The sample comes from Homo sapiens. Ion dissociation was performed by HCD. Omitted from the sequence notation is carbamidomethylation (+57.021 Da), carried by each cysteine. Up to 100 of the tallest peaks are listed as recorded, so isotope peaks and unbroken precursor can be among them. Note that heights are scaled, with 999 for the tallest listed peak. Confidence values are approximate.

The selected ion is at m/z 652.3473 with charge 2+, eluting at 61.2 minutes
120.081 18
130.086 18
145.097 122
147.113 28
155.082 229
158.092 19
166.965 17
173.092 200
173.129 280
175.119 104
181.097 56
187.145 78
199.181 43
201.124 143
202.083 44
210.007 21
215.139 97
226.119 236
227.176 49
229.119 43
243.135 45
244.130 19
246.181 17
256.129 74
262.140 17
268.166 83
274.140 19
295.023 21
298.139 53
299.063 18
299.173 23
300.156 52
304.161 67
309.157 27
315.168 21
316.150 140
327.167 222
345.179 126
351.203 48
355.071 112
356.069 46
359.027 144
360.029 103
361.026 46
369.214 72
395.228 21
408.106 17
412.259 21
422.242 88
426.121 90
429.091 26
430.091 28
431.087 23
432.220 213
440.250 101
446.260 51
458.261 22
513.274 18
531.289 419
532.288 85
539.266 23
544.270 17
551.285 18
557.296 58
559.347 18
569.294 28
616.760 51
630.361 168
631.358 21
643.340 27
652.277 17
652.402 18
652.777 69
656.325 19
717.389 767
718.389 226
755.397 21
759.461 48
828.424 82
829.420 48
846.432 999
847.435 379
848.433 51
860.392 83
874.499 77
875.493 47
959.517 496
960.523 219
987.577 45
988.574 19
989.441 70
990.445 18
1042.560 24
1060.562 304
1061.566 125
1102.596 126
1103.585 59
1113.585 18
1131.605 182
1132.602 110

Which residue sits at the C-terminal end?
Arginine, written R.

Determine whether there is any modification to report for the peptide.
None to report.

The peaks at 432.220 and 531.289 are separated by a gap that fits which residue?
Observed 99.069, residue mass 99.068, matched to valine (V).

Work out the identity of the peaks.
175.12 -> y1 +R | 304.16 -> y2 +E | 432.22 -> y3 +Q | 531.29 -> y4 +V | 630.36 -> y5 +V | 717.39 -> y6 +S | 846.43 -> y7 +E | 959.52 -> y8 +L | 1060.56 -> y9 +T | 1131.61 -> y10 +A | 173.09 -> b2 +AT | 244.13 -> b3 +A | 345.18 -> b4 +T | 458.26 -> b5 +L | 158.09 -> y1-NH3 | 513.27 -> y4-H2O | 828.42 -> y7-H2O | 1042.56 -> y9-H2O | 1113.59 -> y10-H2O | 557.30 -> y10-H2O++ | 155.08 -> b2-H2O | 226.12 -> b3-H2O | 327.17 -> b4-H2O | 440.25 -> b5-H2O | 569.29 -> b6-H2O | 656.33 -> b7-H2O | 755.40 -> b8-H2O | 145.10 -> a2 | 643.34 -> precursor-H2O++ | 187.15 -> int. TL-CO | 215.14 -> int. TL | 243.14 -> int. LE | 256.13 -> int. TAT-H2O | 274.14 -> int. TAT | 298.14 -> int. ESV-H2O | 316.15 -> int. ESV | 532.29 -> y4 isotope | 631.36 -> y5 isotope | 718.39 -> y6 isotope | 847.44 -> y7 isotope | 848.43 -> y7 2nd isotope | 960.52 -> y8 isotope | 1061.57 -> y9 isotope | 1132.60 -> y10 isotope

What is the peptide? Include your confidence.
1) ATATLESVVQER, probability 0.99

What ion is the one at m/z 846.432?
The ion observed at m/z 846.432 is y7. It represents the last 7 residues (ESVVQER), charge 1+.